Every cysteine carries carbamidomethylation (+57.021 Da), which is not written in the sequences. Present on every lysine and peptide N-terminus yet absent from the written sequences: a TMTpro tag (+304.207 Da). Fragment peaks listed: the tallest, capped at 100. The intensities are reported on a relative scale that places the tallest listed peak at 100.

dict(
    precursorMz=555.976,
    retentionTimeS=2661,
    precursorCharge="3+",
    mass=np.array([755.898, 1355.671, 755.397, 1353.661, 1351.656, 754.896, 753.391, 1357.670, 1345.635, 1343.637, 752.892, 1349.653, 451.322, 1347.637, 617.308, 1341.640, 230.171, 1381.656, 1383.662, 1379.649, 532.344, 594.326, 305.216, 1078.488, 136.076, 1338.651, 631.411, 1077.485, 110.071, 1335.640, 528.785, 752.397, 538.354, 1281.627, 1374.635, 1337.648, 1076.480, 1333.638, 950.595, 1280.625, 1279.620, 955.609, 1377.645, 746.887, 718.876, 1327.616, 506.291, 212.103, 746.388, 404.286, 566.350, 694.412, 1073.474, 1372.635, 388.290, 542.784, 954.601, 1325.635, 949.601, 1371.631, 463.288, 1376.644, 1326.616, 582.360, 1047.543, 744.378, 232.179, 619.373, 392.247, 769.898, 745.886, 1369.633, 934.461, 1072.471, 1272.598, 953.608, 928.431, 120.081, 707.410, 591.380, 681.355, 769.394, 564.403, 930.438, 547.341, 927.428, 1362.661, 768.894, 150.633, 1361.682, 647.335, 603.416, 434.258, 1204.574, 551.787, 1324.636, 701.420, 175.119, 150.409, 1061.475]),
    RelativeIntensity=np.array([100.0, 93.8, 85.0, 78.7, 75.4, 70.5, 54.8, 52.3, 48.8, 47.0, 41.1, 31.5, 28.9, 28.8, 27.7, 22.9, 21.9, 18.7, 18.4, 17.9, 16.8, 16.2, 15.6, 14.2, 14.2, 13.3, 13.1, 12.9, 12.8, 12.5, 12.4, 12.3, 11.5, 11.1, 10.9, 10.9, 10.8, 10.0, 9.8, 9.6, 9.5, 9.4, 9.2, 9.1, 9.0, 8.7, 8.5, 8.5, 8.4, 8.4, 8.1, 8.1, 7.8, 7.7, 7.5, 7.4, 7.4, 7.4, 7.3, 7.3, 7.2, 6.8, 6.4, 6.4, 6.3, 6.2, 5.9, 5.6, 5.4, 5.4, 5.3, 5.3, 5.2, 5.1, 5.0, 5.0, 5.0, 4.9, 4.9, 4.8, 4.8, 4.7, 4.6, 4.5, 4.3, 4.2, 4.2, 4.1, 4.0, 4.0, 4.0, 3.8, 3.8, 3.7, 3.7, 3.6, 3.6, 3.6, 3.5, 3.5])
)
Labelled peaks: 451.322 (y1 +K) | 582.360 (y2 +M) | 934.461 (y5 +SNE[Cation:Na]) | 1047.543 (y6 +L) | 392.247 (b1 +S) | 506.291 (b2 +N) | 619.373 (b3 +I) | 591.380 (a3) | 305.216 (cleaved tag)
Suggested sequence: SNILSNEMK plus a sodium ion in place of a proton (+21.982 Da), site not determined - 40% or other - 60%
Measured neutral mass: 1664.906 Da

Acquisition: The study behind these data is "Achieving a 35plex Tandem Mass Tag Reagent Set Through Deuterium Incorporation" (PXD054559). Sample origin: Homo sapiens. Digestion: trypsin. Fragmented using HCD.